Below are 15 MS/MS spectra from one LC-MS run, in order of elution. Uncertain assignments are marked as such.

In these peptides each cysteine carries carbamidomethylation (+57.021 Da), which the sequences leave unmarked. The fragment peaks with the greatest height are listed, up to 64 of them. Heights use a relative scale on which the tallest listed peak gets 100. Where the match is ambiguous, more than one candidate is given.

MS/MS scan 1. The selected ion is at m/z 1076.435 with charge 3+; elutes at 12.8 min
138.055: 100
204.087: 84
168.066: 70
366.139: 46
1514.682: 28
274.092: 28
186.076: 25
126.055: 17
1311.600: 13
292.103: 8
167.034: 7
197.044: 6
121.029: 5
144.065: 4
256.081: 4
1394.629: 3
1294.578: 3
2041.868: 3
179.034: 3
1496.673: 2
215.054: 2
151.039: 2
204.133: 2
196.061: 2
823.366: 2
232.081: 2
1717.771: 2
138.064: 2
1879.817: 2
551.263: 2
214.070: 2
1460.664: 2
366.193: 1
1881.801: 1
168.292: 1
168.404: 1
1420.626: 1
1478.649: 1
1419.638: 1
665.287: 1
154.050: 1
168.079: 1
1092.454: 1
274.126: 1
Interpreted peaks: y2 204.133, y6 665.287, y8 823.366, HexNAc fragment oxonium 138.055, HexNAc fragment oxonium 144.065, HexNAc-2H2O oxonium 168.066, HexNAc-H2O oxonium 186.076, HexNAc oxonium 204.087, NeuAc-H2O oxonium 274.092, NeuAc oxonium 292.103, HexHexNAc oxonium 366.139, Y0 1311.600, Y1 1514.682, Y2 1717.771, Y3 1879.817, Y4 2041.868
Call: FLNN(+1913.68)GTCTAEGK with an M+2 precursor - probable

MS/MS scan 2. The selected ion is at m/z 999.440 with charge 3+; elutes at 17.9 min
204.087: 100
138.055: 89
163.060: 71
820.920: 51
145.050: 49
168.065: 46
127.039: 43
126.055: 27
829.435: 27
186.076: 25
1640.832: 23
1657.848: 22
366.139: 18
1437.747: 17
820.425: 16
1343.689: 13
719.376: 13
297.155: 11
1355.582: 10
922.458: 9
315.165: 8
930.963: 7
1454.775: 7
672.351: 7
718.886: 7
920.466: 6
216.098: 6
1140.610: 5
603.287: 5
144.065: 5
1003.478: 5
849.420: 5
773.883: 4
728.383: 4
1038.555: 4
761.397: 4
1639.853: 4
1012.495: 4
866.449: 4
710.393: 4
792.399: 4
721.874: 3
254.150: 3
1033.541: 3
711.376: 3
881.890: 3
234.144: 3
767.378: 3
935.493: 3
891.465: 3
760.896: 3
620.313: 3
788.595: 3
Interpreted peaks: y2 234.144, y11 1140.610, b2 216.098, b3 315.165, b6 620.313, b7 767.378, b8 866.449, b3-H2O 297.155, b6-NH3 603.287, b8-NH3 849.420, b9-NH3 920.466, b10-NH3 1033.541, HexNAc fragment oxonium 138.055, HexNAc fragment oxonium 144.065, HexNAc-2H2O oxonium 168.065, HexNAc-H2O oxonium 186.076, HexNAc oxonium 204.087, HexHexNAc oxonium 366.139, Y1++ 829.435, Y2++ 930.963, Y0 1454.775, Y1 1657.848
Call: QSVPAHFVALN(+1540.53)GSK with an M+1 precursor - probable

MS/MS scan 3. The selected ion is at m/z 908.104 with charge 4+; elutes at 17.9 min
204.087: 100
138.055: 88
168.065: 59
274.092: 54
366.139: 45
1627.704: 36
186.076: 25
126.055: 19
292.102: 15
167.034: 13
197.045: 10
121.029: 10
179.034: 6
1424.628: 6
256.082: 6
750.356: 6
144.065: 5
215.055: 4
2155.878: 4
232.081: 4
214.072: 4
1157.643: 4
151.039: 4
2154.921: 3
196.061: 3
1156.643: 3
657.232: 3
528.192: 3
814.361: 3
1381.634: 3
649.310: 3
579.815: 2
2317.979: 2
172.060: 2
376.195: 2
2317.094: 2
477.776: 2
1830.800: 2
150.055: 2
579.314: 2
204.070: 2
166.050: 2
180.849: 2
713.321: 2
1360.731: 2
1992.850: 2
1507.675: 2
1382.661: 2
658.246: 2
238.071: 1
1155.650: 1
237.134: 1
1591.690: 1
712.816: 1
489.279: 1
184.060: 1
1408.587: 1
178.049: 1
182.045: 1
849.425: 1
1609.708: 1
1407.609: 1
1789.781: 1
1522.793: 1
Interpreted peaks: y3 376.195, y4 489.279, y5 649.310, y6 750.356, y7 849.425, b7-NH3 658.246, HexNAc fragment oxonium 138.055, HexNAc fragment oxonium 144.065, HexNAc-2H2O oxonium 168.065, HexNAc-H2O oxonium 186.076, HexNAc oxonium 204.087, NeuAc-H2O oxonium 274.092, NeuAc oxonium 292.102, HexHexNAc oxonium 366.139, Hex2HexNAc oxonium 528.192, HexHexNAcNeuAc oxonium 657.232, Y0++ 712.816, Y1++ 814.361, Y0 1424.628, Y1 1627.704, Y2 1830.800, Y3 1992.850, Y0++ isotope 713.321
Call: MDGASN(+2204.77)VTCINSR - probable

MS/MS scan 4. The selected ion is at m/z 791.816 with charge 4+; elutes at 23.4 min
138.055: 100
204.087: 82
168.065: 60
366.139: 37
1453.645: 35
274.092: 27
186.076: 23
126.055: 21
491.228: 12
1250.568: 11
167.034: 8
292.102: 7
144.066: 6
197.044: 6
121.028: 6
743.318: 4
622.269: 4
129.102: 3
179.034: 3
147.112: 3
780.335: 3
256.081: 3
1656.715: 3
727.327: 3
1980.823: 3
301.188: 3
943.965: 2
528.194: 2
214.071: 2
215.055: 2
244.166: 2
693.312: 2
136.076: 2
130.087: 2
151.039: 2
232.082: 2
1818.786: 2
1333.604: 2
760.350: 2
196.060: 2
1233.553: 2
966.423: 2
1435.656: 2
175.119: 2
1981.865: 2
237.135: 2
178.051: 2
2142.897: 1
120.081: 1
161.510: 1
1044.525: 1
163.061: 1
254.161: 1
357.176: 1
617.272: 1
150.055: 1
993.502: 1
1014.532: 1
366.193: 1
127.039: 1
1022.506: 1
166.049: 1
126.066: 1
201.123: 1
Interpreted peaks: y1 147.112, y4 491.228, y5 622.269, y6 693.312, y7 780.335, y8 966.423, b7 760.350, y1-H2O 129.102, y1-NH3 130.087, b7-NH3 743.318, HexNAc fragment oxonium 138.055, HexNAc fragment oxonium 144.066, HexNAc-2H2O oxonium 168.065, HexNAc-H2O oxonium 186.076, HexNAc oxonium 204.087, NeuAc-H2O oxonium 274.092, NeuAc oxonium 292.102, HexHexNAc oxonium 366.139, Hex2HexNAc oxonium 528.194, Y1++ 727.327, Y0 1250.568, Y1 1453.645, Y2 1656.715, Y3 1818.786, Y4 1980.823, Y5 2142.897
Call: LGN(+1913.68)WSAMPSCK - probable

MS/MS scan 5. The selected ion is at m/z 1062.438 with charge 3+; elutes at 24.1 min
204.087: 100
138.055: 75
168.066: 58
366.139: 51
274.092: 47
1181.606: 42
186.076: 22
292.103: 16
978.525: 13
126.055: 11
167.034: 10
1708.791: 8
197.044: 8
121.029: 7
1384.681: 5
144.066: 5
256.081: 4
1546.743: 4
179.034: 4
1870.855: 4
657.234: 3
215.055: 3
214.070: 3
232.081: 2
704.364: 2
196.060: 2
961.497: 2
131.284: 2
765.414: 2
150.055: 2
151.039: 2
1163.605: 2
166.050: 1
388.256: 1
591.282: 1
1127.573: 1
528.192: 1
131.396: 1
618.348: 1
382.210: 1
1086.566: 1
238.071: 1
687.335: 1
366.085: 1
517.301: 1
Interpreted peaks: y3 388.256, y4 517.301, y5 618.348, y6 765.414, b5 591.282, b6 704.364, b6-NH3 687.335, HexNAc fragment oxonium 138.055, HexNAc fragment oxonium 144.066, HexNAc-2H2O oxonium 168.066, HexNAc-H2O oxonium 186.076, HexNAc oxonium 204.087, NeuAc-H2O oxonium 274.092, NeuAc oxonium 292.103, HexHexNAc oxonium 366.139, Hex2HexNAc oxonium 528.192, HexHexNAcNeuAc oxonium 657.234, Y0 978.525, Y1 1181.606, Y2 1384.681, Y3 1546.743, Y4 1708.791, Y5 1870.855
Call: VN(+2204.77)FTEIQK with an M+2 precursor - probable

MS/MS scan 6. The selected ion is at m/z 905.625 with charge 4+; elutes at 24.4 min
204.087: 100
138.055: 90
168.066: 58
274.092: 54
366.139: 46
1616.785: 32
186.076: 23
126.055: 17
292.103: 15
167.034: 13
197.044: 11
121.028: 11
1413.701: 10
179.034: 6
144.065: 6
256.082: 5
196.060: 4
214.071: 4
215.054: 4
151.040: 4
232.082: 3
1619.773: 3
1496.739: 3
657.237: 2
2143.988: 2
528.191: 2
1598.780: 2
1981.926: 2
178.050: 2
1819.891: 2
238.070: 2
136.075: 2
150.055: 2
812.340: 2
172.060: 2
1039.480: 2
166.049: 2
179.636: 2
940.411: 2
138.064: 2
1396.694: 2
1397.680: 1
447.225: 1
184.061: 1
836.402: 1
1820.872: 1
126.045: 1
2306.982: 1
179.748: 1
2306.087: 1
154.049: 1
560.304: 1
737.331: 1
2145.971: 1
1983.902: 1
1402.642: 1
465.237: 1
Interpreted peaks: y6 737.331, y7 836.402, b4 465.237, b4-H2O 447.225, b5-H2O 560.304, HexNAc fragment oxonium 138.055, HexNAc fragment oxonium 144.065, HexNAc-2H2O oxonium 168.066, HexNAc-H2O oxonium 186.076, HexNAc oxonium 204.087, NeuAc-H2O oxonium 274.092, NeuAc oxonium 292.103, HexHexNAc oxonium 366.139, Hex2HexNAc oxonium 528.191, HexHexNAcNeuAc oxonium 657.237, Y0 1413.701, Y1 1616.785, Y2 1819.891, Y3 1981.926, Y4 2143.988, imm. Y 136.075
Call: ITYSIVQTN(+2204.77)CSK with an M+1 precursor - probable

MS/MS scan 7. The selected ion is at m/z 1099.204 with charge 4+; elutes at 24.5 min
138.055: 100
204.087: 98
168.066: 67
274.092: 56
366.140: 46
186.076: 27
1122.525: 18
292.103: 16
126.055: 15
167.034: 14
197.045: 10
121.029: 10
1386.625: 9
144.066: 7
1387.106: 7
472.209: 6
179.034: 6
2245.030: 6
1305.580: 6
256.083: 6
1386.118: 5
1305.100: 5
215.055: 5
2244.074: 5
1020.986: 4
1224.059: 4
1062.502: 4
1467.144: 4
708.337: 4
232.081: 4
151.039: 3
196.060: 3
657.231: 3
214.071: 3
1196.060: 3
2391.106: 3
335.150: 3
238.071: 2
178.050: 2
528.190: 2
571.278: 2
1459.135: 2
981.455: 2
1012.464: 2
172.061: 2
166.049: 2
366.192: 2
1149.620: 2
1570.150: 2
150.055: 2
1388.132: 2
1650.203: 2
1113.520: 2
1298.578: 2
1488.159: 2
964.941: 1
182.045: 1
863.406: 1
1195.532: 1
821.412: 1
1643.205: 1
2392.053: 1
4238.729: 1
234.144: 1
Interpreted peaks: y2 335.150, y3 472.209, y4 571.278, y5 708.337, y6 821.412, y7 981.455, y10 1298.578, y14++ 863.406, HexNAc fragment oxonium 138.055, HexNAc fragment oxonium 144.066, HexNAc-2H2O oxonium 168.066, HexNAc-H2O oxonium 186.076, HexNAc oxonium 204.087, HexHexNAc oxonium 366.140, Hex2HexNAc oxonium 528.190, Y0++ 1020.986, Y1++ 1122.525, Y2++ 1224.059, Y3++ 1305.100, Y4++ 1386.118, Y5++ 1467.144, Y4++ isotope 1386.625
Call: LSDLSINSTECLHVHCR plus an N-glycan near 2353 Da; its composition is open - probable

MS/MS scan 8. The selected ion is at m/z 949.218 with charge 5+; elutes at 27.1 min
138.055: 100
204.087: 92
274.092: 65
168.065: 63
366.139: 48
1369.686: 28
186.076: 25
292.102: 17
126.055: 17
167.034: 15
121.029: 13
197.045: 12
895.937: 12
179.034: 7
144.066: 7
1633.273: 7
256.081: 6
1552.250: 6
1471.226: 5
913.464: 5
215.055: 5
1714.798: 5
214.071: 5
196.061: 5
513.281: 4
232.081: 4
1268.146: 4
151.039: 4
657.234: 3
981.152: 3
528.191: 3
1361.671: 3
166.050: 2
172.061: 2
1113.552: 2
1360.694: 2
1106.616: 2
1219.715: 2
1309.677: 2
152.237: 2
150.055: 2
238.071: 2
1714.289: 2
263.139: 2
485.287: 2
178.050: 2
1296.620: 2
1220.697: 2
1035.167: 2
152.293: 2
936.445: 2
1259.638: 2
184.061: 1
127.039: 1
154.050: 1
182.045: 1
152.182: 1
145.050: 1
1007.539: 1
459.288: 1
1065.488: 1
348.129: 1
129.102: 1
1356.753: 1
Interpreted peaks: y4 459.288, y8 936.445, y9 1065.488, b2 263.139, b4 513.281, b8 1007.539, b9 1106.616, b11 1356.753, y1-H2O 129.102, a4 485.287, HexNAc fragment oxonium 138.055, HexNAc fragment oxonium 144.066, HexNAc-2H2O oxonium 168.065, HexNAc-H2O oxonium 186.076, HexNAc oxonium 204.087, NeuAc-H2O oxonium 274.092, NeuAc oxonium 292.102, HexHexNAc oxonium 366.139, Hex2HexNAc oxonium 528.191, HexHexNAcNeuAc oxonium 657.234, Y1+++ 913.464, Y2+++ 981.152, Y3+++ 1035.167, Y0++ 1268.146, Y1++ 1369.686, Y2++ 1471.226, Y3++ 1552.250, Y4++ 1633.273, Y5++ 1714.289, Y5++ isotope 1714.798
Call: VYIHPFHLVIHN(+2204.77)ESTCEQLAK with an M+2 precursor - probable

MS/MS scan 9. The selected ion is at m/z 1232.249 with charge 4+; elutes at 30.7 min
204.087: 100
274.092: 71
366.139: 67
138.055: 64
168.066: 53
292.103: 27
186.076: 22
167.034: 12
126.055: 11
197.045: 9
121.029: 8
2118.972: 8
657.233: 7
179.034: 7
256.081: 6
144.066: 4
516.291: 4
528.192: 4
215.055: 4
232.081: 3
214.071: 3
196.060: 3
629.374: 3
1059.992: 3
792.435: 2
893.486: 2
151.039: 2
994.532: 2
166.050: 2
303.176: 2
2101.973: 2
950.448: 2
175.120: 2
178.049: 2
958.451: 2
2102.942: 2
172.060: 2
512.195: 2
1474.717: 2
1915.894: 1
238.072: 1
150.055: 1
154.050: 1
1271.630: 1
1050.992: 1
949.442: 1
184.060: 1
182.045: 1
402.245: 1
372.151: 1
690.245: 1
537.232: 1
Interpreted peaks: y1 175.120, y2 303.176, y3 402.245, y4 516.291, y5 629.374, y6 792.435, y7 893.486, y8 994.532, y10 1271.630, b3 372.151, HexNAc fragment oxonium 138.055, HexNAc fragment oxonium 144.066, HexNAc-2H2O oxonium 168.066, HexNAc-H2O oxonium 186.076, HexNAc oxonium 204.087, HexHexNAc oxonium 366.139, HexHexNAcFuc oxonium 512.195, Hex2HexNAc oxonium 528.192, Y0++ 958.451, Y1++ 1059.992, Y0 1915.894, Y1 2118.972
Call: QDQCIYNTTYLNVQR with an N-glycan of about 3010 Da, composition not settled - probable

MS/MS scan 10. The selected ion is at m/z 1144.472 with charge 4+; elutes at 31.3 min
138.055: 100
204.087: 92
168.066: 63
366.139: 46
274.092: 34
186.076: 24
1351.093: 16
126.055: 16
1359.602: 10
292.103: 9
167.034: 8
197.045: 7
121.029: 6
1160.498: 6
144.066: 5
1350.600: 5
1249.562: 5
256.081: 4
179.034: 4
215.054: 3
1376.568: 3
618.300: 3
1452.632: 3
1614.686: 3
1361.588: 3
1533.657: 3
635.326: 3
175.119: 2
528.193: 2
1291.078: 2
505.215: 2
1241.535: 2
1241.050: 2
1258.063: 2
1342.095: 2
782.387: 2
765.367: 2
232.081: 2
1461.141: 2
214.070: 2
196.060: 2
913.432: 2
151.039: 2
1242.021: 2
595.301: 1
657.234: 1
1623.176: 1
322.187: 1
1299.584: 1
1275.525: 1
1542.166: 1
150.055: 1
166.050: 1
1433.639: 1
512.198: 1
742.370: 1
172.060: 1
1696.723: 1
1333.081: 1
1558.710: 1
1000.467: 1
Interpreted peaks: y1 175.119, y2 322.187, y4 595.301, y5 742.370, y7 913.432, y8 1000.467, y9 1160.498, y10 1275.525, y11 1376.568, b5 635.326, b6 782.387, b4-NH3 505.215, b5-NH3 618.300, b6-NH3 765.367, HexNAc fragment oxonium 138.055, HexNAc fragment oxonium 144.066, HexNAc-2H2O oxonium 168.066, HexNAc-H2O oxonium 186.076, HexNAc oxonium 204.087, NeuAc-H2O oxonium 274.092, NeuAc oxonium 292.103, HexHexNAc oxonium 366.139, HexHexNAcFuc oxonium 512.198, Hex2HexNAc oxonium 528.193, HexHexNAcNeuAc oxonium 657.234, Y0++ 1258.063, Y1++ 1359.602, Y2++ 1461.141, Y3++ 1542.166
Call: QQQHLFGSNVTDCSGNFCLFR with an N-glycan of composition HexNAc4Hex5Fuc1NeuAc1 (+2059.735 Da); the site is not settled - probable

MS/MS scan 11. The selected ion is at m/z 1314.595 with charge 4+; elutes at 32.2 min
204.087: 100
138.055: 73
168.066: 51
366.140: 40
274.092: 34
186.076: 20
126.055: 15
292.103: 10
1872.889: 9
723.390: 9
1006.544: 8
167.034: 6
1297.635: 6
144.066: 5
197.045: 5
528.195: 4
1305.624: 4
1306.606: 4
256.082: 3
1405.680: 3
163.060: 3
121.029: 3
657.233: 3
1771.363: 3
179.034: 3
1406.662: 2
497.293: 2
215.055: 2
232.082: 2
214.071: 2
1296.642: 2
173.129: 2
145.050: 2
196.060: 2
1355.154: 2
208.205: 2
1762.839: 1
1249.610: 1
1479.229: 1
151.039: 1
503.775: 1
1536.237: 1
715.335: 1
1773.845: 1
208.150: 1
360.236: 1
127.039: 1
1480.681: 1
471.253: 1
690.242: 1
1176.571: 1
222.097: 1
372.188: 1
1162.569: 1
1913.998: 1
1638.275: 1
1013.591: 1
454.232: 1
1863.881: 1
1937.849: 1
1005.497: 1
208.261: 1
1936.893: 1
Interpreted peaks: y3 360.236, y4 497.293, y6 723.390, y9 1006.544, y9++ 503.775, y18++ 1005.497, y24++ 1305.624, y25++ 1355.154, y26++ 1405.680, y27++ 1479.229, y28++ 1536.237, b4 372.188, b5 471.253, y24-H2O++ 1296.642, b5-NH3 454.232, b7-NH3 715.335, a2 173.129, HexNAc fragment oxonium 138.055, HexNAc fragment oxonium 144.066, HexNAc-2H2O oxonium 168.066, HexNAc-H2O oxonium 186.076, HexNAc oxonium 204.087, HexHexNAc oxonium 366.140, Hex2HexNAc oxonium 528.195, Y1+Fuc+++ 1297.635, Y0++ 1771.363, Y1++ 1872.889
Call: SLGNVNFTVSAEALESQELCGTEVPSVPEHGRK with an N-glycan of about 1712 Da, composition not settled, taking the precursor as the M+2 isotope peak - probable

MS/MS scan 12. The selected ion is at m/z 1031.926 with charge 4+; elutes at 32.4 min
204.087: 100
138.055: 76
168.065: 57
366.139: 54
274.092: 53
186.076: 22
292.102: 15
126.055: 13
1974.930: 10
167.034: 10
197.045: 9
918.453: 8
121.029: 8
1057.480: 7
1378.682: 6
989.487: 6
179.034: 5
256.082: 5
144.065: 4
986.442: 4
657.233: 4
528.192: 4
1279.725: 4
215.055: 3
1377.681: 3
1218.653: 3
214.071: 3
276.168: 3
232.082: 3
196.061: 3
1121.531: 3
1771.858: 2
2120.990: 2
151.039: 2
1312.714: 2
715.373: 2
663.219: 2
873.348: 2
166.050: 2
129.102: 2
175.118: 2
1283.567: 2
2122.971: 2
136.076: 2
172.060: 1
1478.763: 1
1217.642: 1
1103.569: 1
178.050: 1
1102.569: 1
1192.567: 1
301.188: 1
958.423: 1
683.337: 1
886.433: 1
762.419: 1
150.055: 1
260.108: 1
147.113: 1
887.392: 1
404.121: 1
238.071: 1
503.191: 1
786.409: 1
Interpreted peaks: y1 175.118, y2 276.168, y6 715.373, y7 786.409, b2 260.108, b4 503.191, b5 663.219, b8 986.442, b9 1057.480, HexNAc fragment oxonium 138.055, HexNAc fragment oxonium 144.065, HexNAc-2H2O oxonium 168.065, HexNAc-H2O oxonium 186.076, HexNAc oxonium 204.087, NeuAc-H2O oxonium 274.092, NeuAc oxonium 292.102, HexHexNAc oxonium 366.139, Hex2HexNAc oxonium 528.192, HexHexNAcNeuAc oxonium 657.233, Y0++ 886.433, Y0 1771.858, Y1 1974.930, Y1+Fuc 2120.990, int(CQD) 404.121
Call: VCQDCPLLAPLN(+2350.83)DTR with an M+2 precursor - probable

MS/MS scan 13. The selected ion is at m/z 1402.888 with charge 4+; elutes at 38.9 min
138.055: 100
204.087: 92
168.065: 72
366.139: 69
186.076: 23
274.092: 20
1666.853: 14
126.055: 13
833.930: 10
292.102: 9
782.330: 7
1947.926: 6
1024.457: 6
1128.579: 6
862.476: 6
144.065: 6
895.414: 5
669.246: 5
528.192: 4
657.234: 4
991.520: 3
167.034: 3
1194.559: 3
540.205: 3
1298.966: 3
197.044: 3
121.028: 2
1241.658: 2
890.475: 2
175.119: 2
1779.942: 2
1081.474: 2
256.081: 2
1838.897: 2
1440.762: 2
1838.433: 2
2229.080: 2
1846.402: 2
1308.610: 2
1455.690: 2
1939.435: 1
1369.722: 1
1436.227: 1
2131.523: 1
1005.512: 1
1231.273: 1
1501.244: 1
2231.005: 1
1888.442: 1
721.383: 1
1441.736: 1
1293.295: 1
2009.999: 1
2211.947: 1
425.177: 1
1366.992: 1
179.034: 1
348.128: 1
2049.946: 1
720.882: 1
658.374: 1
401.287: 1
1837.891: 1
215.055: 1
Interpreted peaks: y1 175.119, y3 401.287, y7 862.476, y8 991.520, y9 1128.579, y10 1241.658, y11 1369.722, y12 1440.762, y12++ 720.882, y14 1666.853, y14++ 833.930, y15 1779.942, y15++ 890.475, y17++ 1005.512, b4 425.177, b5 540.205, b6 669.246, b7 782.330, b8 895.414, b9 1024.457, b10 1081.474, b11 1194.559, b12 1308.610, HexNAc fragment oxonium 138.055, HexNAc fragment oxonium 144.065, HexNAc-2H2O oxonium 168.065, HexNAc-H2O oxonium 186.076, HexNAc oxonium 204.087, HexHexNAc oxonium 366.139, Hex2HexNAc oxonium 528.192, Y0+++ 1231.273, Y1+++ 1298.966, Y0++ 1846.402, y12++ isotope 721.383
Call: ADTHDEILEGLNFNLTEIPEAQIHEGFQELLR plus an N-glycan near 1915 Da; its composition is open, taking the precursor as the M+2 isotope peak - probable

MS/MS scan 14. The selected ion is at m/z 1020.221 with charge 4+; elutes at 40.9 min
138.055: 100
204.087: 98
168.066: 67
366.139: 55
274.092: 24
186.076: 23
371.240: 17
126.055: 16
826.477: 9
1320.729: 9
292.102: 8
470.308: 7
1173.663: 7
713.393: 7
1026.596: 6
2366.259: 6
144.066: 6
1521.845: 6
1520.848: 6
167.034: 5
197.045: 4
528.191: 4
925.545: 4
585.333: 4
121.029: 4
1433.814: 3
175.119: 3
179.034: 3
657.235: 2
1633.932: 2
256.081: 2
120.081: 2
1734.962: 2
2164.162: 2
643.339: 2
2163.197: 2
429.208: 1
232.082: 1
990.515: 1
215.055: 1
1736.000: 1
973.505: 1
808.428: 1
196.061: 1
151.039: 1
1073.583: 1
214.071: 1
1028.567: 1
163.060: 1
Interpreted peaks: y1 175.119, y3 371.240, y4 470.308, y5 585.333, y6 713.393, y7 826.477, y8 925.545, y9 1026.596, y10 1173.663, y11 1320.729, y12 1433.814, y13 1520.848, y14 1633.932, y15 1734.962, b4 429.208, b6 643.339, b9-NH3 973.505, HexNAc fragment oxonium 138.055, HexNAc fragment oxonium 144.066, HexNAc-2H2O oxonium 168.066, HexNAc-H2O oxonium 186.076, HexNAc oxonium 204.087, NeuAc-H2O oxonium 274.092, NeuAc oxonium 292.102, HexHexNAc oxonium 366.139, Hex2HexNAc oxonium 528.191, HexHexNAcNeuAc oxonium 657.235, Y0 2163.197, Y1 2366.259, imm. F 120.081, y13 isotope 1521.845
Call: VSN(+1913.68)QTLSLFFTVLQDVPVR with an M+1 precursor - probable

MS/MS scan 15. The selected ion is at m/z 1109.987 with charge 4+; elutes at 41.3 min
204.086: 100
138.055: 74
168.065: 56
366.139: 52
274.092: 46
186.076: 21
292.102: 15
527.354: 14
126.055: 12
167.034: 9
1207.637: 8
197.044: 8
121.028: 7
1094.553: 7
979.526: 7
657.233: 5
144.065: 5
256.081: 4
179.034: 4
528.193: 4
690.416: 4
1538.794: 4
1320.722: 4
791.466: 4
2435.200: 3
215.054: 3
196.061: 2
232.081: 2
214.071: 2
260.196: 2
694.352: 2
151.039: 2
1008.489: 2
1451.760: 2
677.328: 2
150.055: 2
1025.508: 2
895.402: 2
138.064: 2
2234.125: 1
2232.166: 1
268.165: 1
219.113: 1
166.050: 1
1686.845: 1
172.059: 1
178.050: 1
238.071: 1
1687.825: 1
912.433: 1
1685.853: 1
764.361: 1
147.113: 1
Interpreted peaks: none
Call: unidentified

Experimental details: The analysed material came from Homo sapiens. Sample conditions: material: cord blood serum; clinical group: HLA-conferred type 1 diabetes risk; time: birth. The enzyme used for digestion was trypsin. Fragmentation by HCD; spectra measured on Q Exactive HF.